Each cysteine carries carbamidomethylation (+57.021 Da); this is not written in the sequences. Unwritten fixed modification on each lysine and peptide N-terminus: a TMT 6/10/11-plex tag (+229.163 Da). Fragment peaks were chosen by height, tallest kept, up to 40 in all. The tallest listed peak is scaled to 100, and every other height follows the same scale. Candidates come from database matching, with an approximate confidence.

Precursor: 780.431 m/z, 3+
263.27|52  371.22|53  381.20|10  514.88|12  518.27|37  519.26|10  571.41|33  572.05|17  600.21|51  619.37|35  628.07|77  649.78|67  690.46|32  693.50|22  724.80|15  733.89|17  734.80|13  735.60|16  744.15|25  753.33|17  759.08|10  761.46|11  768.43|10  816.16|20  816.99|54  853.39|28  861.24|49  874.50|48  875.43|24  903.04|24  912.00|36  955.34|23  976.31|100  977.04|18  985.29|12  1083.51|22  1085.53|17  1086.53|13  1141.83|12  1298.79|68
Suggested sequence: LASLM(+15.99)IPGLLMTYATM(+15.99)PVR - 99%
Intensity explained: 63%; Bonds covered: 12 of 18; Precursor neutral mass: 2338.271 Da
Peaks accounted for: 371.22 (y3 +PVR), 518.27 (y4 +M(+15.99)), 619.37 (y5 +T), 690.46 (y6 +A), 853.39 (y7 +Y), 1085.53 (y9 +MT), 600.21 (y10++ +L), 761.46 (b5), 381.20 (b5++), 874.50 (b6 +I), 514.88 (b8++ +PG), 571.41 (b9++ +L), 628.07 (b10++ +L), 693.50 (b11++ +M), 744.15 (b12++ +T), 861.24 (b14++ +YA), 912.00 (b15++ +T), 985.29 (b16++ +M(+15.99)), 1083.51 (b18++ +PV), 976.31 (b16-H2O++), 519.26 (y4 isotope), 875.43 (b6 isotope), 1086.53 (y9 isotope)

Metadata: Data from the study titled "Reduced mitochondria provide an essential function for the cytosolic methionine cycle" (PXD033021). The sample derives from Paratrimastix pyriformis. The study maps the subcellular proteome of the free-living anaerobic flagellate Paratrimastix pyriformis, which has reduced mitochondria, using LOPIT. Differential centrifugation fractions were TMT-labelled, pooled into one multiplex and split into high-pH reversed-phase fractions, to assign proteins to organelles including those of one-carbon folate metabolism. Digestion enzyme: trypsin. The instrument was Orbitrap Fusion, and the fragmentation method was CID. The fragment scans are low resolution (about ±0.5 m/z).